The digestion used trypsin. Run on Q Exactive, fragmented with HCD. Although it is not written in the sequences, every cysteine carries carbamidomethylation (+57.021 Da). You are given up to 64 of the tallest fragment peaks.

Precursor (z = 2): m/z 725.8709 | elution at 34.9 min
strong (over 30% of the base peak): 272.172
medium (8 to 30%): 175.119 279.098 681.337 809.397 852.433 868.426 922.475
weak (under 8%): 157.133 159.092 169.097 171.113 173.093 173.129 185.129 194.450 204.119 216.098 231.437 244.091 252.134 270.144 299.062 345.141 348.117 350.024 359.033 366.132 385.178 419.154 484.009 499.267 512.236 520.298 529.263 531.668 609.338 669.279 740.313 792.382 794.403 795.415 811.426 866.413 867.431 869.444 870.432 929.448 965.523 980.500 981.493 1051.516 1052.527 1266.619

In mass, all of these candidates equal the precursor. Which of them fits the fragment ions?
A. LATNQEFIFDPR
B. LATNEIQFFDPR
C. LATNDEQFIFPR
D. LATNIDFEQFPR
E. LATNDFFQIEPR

B, that is, LATNEIQFFDPR. Matched b and y ions: 5 for A, 9 for B, 5 for C, 5 for D and 6 for E.

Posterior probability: 0.99
Interpreted peaks: {"175.12": "y(1)", "272.17": "y(2)", "681.34": "y(5)", "809.40": "y(6)", "922.48": "y(7)", "1051.52": "y(8)", "1266.62": "y(10)", "185.13": "b(2)", "529.26": "b(5)", "512.24": "b(5)-NH3", "157.13": "a(2)", "173.09": "AT internal", "216.10": "TN internal", "244.09": "NE internal", "345.14": "TNE internal", "1052.53": "y(8) isotope"}